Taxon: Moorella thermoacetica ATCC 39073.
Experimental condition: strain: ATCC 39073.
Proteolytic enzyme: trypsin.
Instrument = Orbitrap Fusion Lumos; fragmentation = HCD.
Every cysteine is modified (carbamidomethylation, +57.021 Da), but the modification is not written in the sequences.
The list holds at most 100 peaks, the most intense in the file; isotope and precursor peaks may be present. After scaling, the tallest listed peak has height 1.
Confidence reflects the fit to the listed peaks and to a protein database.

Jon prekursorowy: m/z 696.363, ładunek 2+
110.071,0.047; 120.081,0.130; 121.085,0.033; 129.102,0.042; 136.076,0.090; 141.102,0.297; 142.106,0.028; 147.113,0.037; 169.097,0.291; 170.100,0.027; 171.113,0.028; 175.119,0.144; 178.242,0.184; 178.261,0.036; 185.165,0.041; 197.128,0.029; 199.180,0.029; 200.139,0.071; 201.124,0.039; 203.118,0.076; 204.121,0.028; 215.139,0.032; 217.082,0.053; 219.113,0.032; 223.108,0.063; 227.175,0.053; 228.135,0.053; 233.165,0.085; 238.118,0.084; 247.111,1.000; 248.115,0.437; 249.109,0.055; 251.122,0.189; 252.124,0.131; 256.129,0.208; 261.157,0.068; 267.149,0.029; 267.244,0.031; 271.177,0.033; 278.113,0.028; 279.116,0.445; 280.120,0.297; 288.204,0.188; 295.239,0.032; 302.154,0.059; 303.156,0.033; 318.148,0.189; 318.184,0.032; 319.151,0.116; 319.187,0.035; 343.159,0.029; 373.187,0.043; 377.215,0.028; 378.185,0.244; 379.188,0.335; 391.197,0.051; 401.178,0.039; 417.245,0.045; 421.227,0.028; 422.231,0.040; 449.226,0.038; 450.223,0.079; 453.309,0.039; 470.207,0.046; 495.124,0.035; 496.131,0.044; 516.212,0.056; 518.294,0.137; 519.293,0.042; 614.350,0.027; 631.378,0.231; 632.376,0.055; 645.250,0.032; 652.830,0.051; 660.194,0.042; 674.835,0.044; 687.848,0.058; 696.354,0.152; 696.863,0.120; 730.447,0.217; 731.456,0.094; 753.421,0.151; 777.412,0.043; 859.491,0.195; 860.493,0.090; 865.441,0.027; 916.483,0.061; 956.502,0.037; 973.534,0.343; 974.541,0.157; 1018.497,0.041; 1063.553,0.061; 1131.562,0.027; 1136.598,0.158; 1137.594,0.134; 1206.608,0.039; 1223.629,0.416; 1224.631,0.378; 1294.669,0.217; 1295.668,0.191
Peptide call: PASYNEVLTELR
Posterior probability: 99%
Other possibilities: none
Chemical formula: C61H98N16O21
Bonds covered: 11 of 11
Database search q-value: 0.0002
Protein match: Bifunctional purine biosynthesis protein PurH (purH, Q2RGU9)
Protein positions: 146-157
Measured neutral mass: 1390.711 Da
Peaks accounted for:
  175.119 y1 +R
  288.204 y2 +L
  417.245 y3 +E
  518.294 y4 +T
  631.378 y5 +L
  730.447 y6 +V
  859.491 y7 +E
  973.534 y8 +N
  1136.598 y9 +Y
  1223.629 y10 +S
  1294.669 y11 +A
  169.097 b2 +PA
  256.129 b3 +S
  271.177 y2-NH3
  614.350 y5-NH3
  956.502 y8-NH3
  1206.608 y10-NH3
  238.118 b3-H2O
  516.212 b5-NH3
  645.250 b6-NH3
  141.102 a2
  228.135 a3
  687.848 precursor-NH3++
  197.128 int(LT-H2O)
  215.139 int(LT)
  278.113 int(YN)
  343.159 int(NEV)
  136.076 Imm-Y
  142.106 a2 iso1
  170.100 b2 iso1
  519.293 y4 iso1
  632.376 y5 iso1
  731.456 y6 iso1
  860.493 y7 iso1
  974.541 y8 iso1
  1137.594 y9 iso1
  1224.631 y10 iso1
  1295.668 y11 iso1